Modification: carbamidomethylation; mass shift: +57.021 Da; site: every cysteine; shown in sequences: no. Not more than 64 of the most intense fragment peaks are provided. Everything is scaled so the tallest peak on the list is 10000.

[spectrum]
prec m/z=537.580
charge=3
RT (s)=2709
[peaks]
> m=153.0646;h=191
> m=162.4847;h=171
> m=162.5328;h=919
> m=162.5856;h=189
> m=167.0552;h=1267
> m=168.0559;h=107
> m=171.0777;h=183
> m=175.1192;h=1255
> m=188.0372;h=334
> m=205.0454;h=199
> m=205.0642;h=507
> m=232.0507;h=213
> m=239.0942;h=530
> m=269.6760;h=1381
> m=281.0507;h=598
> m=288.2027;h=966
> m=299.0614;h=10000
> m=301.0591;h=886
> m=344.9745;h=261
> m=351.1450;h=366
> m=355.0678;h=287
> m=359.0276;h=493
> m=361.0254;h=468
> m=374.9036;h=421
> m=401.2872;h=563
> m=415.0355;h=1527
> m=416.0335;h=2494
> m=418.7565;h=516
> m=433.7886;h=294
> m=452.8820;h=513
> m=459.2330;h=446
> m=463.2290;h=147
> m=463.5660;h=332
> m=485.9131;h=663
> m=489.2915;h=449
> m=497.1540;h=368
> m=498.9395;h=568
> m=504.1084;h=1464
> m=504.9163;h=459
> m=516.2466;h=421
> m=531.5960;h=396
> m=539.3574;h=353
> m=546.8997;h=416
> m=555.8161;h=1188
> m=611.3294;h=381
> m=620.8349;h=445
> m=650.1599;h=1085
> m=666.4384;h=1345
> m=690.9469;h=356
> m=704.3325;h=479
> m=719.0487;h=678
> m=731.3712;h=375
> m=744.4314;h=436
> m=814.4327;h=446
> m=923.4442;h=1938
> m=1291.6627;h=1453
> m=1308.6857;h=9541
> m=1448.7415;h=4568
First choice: GM[Oxidation]S[Phospho]EDESLKHIIR (confidence 0.75) / GM[Oxidation]SEDES[Phospho]LKHIIR (confidence 0.25)
The peaks do not settle the modification site.
Protein: Leucine-rich repeat flightless-interacting protein 2 (LOC113068161, A0A6P6MJF4) | Protein positions: 20-32 | Measured neutral mass: 1609.718 Da
Fragment annotation, taking the likeliest candidate: 175.1192 is y1; 205.0642 is b2; 269.6760 is y4²⁺; 288.2027 is y2; 401.2872 is y3; 504.9163 is precursor-H3PO4³⁺; 516.2466 is precursor-CH4SO³⁺; 555.8161 is y9²⁺; 611.3294 is y10-H2O²⁺; 666.4384 is y5; 1308.6857 is y11-H3PO4

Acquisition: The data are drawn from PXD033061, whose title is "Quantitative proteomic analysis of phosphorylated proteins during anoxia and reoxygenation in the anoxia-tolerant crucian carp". Sample: Carassius carassius. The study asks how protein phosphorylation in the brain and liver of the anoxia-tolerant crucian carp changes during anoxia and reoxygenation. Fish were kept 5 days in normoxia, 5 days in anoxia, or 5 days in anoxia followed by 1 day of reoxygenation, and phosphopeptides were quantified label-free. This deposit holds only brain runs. Conditions of this sample: material: brain; extract: phosphopeptides (TiO2 enrichment). Peptides were produced with trypsin as the protease. Measurements were performed with Q Exactive as the instrument.